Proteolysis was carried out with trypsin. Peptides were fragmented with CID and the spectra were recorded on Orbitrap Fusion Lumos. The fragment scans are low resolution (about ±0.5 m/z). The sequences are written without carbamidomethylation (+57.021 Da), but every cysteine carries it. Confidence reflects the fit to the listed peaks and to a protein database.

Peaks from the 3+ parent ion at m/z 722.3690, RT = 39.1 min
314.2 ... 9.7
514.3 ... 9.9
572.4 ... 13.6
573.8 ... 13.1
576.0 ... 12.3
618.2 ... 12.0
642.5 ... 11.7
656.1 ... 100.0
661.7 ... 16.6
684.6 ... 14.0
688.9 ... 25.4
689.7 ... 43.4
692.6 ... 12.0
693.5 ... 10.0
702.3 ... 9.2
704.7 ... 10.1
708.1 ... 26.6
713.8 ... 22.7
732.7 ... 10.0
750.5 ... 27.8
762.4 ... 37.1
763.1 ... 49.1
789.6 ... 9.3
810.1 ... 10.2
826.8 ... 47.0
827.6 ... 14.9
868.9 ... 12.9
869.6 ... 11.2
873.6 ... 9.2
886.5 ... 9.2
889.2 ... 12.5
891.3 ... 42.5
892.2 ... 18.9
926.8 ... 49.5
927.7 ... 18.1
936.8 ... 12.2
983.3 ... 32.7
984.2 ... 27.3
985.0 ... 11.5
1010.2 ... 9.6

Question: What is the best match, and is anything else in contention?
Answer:
- AELAEKFPERENEISGAFK (confident)

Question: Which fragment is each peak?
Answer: 656.1 (y17+++), 926.8 (y16++), 826.8 (y14++), 891.3 (y15++), 762.4 (y13++), 983.3 (y17++), 708.1 (b12++), 688.9 (y12++), 576.0 (y10++), 936.8 (b17++), 618.2 (y16+++), 514.3 (b5), 314.2 (b3), 1010.2 (b18++), 789.6 (b7), 886.5 (b8)

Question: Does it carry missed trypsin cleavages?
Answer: Yes, 2; the enzyme did not cut after K6 and R10.

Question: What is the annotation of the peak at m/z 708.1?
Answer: Ion: b12++. m/z: 708.1. Corresponds to the first 12 residues (AELAEKFPEREN), charge 2+.